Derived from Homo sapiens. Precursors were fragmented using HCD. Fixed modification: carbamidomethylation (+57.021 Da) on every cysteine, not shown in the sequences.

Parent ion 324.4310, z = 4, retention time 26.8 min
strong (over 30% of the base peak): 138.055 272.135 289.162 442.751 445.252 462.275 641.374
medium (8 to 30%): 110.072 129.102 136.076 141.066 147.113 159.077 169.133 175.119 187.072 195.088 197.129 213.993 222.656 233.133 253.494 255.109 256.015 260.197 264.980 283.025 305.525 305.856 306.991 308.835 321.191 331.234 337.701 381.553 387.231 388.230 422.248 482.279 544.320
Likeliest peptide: AM[Oxidation]LGHKPVGVNR (99%)
PTMs: oxidation on M2
Calculated monoisotopic mass: 1293.6976 Da
Matched intensity: 38%
Backbone bonds with an ion: 7 of 11
Protein match: MRG/MORF4L-binding protein (MRGBP, Q9NV56)
Protein positions: 42-53
Organism: Homo sapiens
Observed mass: 1293.695 Da
Order not shown by the fragments: A1-L3, G4-K6
Peaks accounted for:
* 110.072 = imm(H)
* 175.119 = y1
* 272.135 = y2-NH3
* 289.162 = y2
* 321.191 = y6²⁺
* 388.230 = y3
* 445.252 = y4
* 482.279 = y9²⁺
* 544.320 = y5
* 641.374 = y6